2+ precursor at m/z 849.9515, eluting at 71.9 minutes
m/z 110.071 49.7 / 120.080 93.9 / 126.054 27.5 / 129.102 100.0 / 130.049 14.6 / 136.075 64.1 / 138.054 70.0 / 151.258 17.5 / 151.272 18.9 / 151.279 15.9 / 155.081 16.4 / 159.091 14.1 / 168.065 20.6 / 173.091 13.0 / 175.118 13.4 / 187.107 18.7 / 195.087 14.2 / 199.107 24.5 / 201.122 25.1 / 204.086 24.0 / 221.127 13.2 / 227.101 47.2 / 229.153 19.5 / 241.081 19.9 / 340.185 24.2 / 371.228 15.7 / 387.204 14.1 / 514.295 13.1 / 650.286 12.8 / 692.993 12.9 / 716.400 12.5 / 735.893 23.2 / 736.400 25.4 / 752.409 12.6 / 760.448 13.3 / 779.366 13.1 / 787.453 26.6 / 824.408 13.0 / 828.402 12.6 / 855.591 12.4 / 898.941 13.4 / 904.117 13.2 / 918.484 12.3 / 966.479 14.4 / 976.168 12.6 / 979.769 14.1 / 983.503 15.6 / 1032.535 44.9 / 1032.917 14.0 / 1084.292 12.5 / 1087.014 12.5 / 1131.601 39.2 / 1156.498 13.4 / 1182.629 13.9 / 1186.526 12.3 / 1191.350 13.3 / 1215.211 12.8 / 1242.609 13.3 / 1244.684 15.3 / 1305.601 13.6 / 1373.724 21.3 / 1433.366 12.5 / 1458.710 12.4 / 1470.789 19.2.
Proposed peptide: DIPELVNMGQWKIR, confident, 99%
PTMs: none; Formula: C76H123N21O21S; Calculated mass: 1697.8923 Da; Precursor mass error: -2.3 ppm; Intensity explained: 20%; Cleavages seen: 8 of 13; Neutral mass: 1697.888 Da
Peak annotations: 159.091 Imm-W, 175.118 y1, 201.122 a2, 735.893 y12^2, 736.400 y12^2+i, 787.453 y6, 918.484 y7, 1032.535 y8, 1131.601 y9, 1244.684 y10, 1373.724 y11, 1470.789 y12

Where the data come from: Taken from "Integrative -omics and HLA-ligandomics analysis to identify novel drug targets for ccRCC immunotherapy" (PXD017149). The sample material stems from Homo sapiens. Prep note: protease digestion skipped. Fragmentation by HCD; spectra measured on LTQ Orbitrap.